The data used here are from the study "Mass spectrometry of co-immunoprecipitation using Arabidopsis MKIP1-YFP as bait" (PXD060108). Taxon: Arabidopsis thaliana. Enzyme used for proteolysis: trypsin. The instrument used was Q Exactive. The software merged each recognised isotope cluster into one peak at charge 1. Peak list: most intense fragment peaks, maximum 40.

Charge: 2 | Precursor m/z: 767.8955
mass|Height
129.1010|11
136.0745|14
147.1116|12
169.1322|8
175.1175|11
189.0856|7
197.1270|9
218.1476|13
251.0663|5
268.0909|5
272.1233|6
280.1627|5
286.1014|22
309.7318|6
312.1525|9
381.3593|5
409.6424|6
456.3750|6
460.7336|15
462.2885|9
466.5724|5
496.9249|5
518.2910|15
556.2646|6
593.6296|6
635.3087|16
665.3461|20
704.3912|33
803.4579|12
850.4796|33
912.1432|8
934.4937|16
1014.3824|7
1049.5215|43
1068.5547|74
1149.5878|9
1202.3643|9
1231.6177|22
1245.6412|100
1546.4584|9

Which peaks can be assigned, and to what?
[(147.11, "y1+ +K"), (518.29, "y5+"), (704.39, "y7+ +SV"), (803.46, "y8+ +V"), (934.49, "y9+ +M"), (1049.52, "y10+ +D"), (1245.64, "y12+ +PV"), (189.09, "b2+ +TS"), (129.10, "y1-H2O+"), (272.12, "b3-H2O+"), (169.13, "int PV-CO"), (197.13, "int PV"), (312.15, "int PVD")]

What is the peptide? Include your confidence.
TSTPVDMVSVGNSLK
Chance of being right: 99%